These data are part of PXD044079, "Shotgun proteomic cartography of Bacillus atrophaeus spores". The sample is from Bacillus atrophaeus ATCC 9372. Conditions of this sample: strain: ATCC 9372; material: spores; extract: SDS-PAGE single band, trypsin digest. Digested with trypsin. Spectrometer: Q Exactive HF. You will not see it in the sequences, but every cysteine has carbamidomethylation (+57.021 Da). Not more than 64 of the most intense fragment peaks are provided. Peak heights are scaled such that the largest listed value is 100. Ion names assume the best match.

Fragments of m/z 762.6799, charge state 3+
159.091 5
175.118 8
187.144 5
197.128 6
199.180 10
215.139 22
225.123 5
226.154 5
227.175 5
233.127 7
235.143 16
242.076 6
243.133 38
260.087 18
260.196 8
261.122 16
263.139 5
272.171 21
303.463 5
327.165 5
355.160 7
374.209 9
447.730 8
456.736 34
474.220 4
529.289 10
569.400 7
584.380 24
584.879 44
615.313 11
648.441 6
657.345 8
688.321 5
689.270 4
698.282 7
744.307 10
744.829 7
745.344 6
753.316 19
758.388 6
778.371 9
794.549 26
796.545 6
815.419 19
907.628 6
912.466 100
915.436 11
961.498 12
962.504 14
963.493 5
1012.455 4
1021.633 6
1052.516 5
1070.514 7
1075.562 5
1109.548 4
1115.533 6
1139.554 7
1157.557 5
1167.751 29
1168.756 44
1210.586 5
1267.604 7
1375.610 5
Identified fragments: y1 +R = 175.118; y2 +P = 272.171; y4 +AW = 529.289; y5 +Q = 657.345; y6 +T = 758.388; y7 +G = 815.419; y8 +P = 912.466; y8++ = 456.736; y11 +SGT = 1157.557; b3 +DGS = 260.087; b5 +IT = 474.220; y8-H2O++ = 447.730; y10-H2O = 1052.516; y11-H2O = 1139.554; y12-H2O = 1210.586; y13-H2O = 1267.604; b3-H2O = 242.076; b4-H2O = 355.160; imm(W) = 159.091
Best candidate: DGSITGCYFGASGTPGTQAWPR (very likely)
Modifications: only the fixed ones; Chemical formula: C99H144N28O33S; Theoretical neutral mass: 2285.0171 Da; Precursor mass error: +0.3 ppm; Bond coverage: 10 of 21; Order not shown by the fragments: D1-S3, I4-T5, G6-A11, S12-T14, A19-W20